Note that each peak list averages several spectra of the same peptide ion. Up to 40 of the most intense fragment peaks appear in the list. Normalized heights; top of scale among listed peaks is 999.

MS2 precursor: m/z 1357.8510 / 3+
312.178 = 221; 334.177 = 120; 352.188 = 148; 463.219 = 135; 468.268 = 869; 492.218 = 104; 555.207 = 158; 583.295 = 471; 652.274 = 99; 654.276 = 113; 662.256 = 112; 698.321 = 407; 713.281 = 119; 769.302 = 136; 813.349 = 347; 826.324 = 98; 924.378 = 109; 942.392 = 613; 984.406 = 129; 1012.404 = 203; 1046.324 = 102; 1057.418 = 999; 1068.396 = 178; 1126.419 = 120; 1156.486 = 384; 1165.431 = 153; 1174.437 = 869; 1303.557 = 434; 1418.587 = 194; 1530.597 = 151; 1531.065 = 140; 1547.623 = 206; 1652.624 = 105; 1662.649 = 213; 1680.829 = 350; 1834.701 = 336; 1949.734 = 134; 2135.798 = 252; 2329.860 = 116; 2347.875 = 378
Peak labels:
ion	m/z
y2 +RH	312.178
y4 +GV	468.268
y5 +D	583.295
y6 +D	698.321
y7 +D	813.349
y8 +E	942.392
y9 +D	1057.418
y10 +V	1156.486
y11 +F	1303.557
y12 +D	1418.587
y13 +E	1547.623
y14 +D	1662.649
y16 +GD	1834.701
y17 +D	1949.734
y19 +GE	2135.798
y19^2+	1068.396
y21 +PN[+0.9840]	2347.875
y21^2+	1174.437
b5	654.276
b6 +D	769.302
b7 +G	826.324
b8 +W	1012.404
y8-H2O	924.378
y21-H2O	2329.860
y21-H2O^2+	1165.431
a3	334.177
a8	984.406
internal-YFED	555.207
Leading candidate: FDVEYDGWGTYFEDPN[+0.9840]GEDGDDEDFVDEDDDGVRH
Estimated confidence: near certain, 99%
Chemical formula: C175H227N41O73
Calculated monoisotopic mass: 4070.5311 Da
Explained intensity: 84%
Protein: Regulator of ribonuclease activity B (rraB, P0AF90)
Residues: 104-138

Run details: The sample originates from Escherichia coli. The peptide ions were fragmented by HCD.